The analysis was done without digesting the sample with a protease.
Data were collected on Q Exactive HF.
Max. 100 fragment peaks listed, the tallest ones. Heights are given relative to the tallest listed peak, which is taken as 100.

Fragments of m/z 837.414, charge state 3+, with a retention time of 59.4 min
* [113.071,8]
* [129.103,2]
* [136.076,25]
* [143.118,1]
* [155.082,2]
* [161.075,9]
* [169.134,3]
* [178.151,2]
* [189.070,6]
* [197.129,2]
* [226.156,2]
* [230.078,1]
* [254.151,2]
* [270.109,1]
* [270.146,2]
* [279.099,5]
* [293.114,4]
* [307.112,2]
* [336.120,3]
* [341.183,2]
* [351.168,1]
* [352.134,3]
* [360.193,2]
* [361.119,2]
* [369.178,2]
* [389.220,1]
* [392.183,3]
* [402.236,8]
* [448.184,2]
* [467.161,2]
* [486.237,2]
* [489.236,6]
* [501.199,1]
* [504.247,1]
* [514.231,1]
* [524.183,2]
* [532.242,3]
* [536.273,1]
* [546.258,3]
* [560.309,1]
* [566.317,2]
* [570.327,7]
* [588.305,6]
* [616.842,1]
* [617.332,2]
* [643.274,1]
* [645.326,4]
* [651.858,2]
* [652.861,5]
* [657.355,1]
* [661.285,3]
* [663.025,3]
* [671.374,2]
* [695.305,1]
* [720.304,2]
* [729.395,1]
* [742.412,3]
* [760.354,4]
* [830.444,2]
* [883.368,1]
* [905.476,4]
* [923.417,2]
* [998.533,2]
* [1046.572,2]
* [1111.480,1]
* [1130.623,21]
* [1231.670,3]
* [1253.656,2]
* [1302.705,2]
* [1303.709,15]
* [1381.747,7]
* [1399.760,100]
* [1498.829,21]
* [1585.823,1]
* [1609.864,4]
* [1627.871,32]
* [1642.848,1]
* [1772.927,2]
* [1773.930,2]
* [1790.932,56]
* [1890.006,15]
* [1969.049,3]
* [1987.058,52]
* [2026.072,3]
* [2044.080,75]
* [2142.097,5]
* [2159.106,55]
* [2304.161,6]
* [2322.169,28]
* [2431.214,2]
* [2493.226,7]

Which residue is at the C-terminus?
The residue is lysine (K).

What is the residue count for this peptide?
The peptide is 24 residues long.

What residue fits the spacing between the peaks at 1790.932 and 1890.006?
Delta = 99.074; match: valine (V) (residue mass 99.068).

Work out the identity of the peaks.
129.103 y1-18 | 136.076 Y immonium | 155.082 internal-GP | 161.075 a2 | 169.134 internal-PV-28 | 189.070 b2 | 197.129 internal-PV | 226.156 internal-PK | 254.151 internal-GPV | 270.109 internal-DGP | 270.146 internal-PAT | 279.099 internal-YD | 293.114 internal-YE | 336.120 internal-YDG | 341.183 internal-ATPA | 352.134 b3 | 360.193 internal-PVY | 369.178 internal-DGPV | 389.220 internal-PKY | 392.183 internal-VYE | 402.236 y4 | 467.161 b4 | 489.236 internal-PVYE | 524.183 b5 | 570.327 y6 | 588.305 internal-PVYEV | 651.858 y13^2 | 671.374 y7 | 720.304 b7 | 742.412 y8 | 883.368 b8 | 905.476 y9 | 1111.480 b10 | 1130.623 y11 | 1231.670 y12 | 1302.705 y13 | 1381.747 y14-18 | 1399.760 y14 | 1498.829 y15 | 1609.864 y16-18 | 1627.871 y16 | 1772.927 y17-18 | 1773.930 y17-18 isotope | 1790.932 y17 | 1890.006 y18 | 1969.049 y19-18 | 1987.058 y19 | 2026.072 y20-18 | 2044.080 y20 | 2142.097 y21-17 | 2159.106 y21 | 2304.161 y22-18 | 2322.169 y22

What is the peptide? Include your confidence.
GMYDGPVYEVPATPKYATPAPSAK
Match probability: 99%
Other contenders: none

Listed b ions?
b2, b3, b4, b5, b7, b8 and b10.

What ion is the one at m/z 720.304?
For m/z 720.304, the assignment is b7: the first 7 residues (GMYDGPV), charge 1+.

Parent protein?
Dihydropyrimidinase-related protein 1 (CRMP1, Q14194), residues 497 to 520.